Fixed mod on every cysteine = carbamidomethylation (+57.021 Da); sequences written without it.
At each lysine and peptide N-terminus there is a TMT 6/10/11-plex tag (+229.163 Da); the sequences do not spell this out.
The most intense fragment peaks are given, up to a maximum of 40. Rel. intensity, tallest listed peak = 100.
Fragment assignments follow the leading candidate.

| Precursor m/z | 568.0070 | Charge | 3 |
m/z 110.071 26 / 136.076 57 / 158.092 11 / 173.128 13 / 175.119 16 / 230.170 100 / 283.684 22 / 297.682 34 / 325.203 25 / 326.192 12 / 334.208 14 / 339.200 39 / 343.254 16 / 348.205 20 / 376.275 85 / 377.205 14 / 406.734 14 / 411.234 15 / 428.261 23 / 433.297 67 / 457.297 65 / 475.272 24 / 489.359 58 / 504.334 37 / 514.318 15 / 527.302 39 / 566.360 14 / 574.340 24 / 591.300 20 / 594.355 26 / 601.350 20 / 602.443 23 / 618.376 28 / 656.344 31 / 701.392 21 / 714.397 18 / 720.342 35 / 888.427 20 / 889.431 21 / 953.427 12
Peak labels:
m/z 376.275: y1 +K
m/z 489.359: y2 +L
m/z 602.443: y3 +L
m/z 343.254: b1 +L
m/z 457.297: b2 +N
m/z 594.355: b3 +H
m/z 297.682: b3(2+)
m/z 348.205: b4(2+) +T
m/z 339.200: b4-18(2+)
m/z 566.360: a3
m/z 110.071: immonium H
m/z 136.076: immonium Y
m/z 230.170: tag ion
Interpretation: LNHTYNQLLK
Est. probability: 99%
Molecular formula: C72[13C]8H130N18[15N]2O20 | Matched intensity: 48% | Cleavages seen: 7 of 9 | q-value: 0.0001 | Observed mass: 1700.999 Da | Order not fixed by the main ion series: Y5-Q7
Likely interfering peptide: M[+15.9949]VDEYSLNAGK [z=3] - y2 433.297, y3 504.334, b3 591.300, y4 618.376, b4 720.342

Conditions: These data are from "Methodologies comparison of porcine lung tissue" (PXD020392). Source organism: Sus scrofa domesticus. The study compares lung proteomes of control pigs and pigs that breathed hydrogen sulfide, using this as a test case for MS2, SPS-MS3 and real-time-search MS3 acquisition of TMT-labelled peptides. All conditions are pooled in one TMT 11-plex, so each run holds a mix of control and H2S samples and differs only in acquisition method. Experimental condition: material: lung tissue; tmt mix: control and hydrogen sulfide inhalation lung samples; fraction: fraction 4. For digestion, trypsin was used. Instrument used: Orbitrap Fusion Lumos. Fragmentation used: HCD.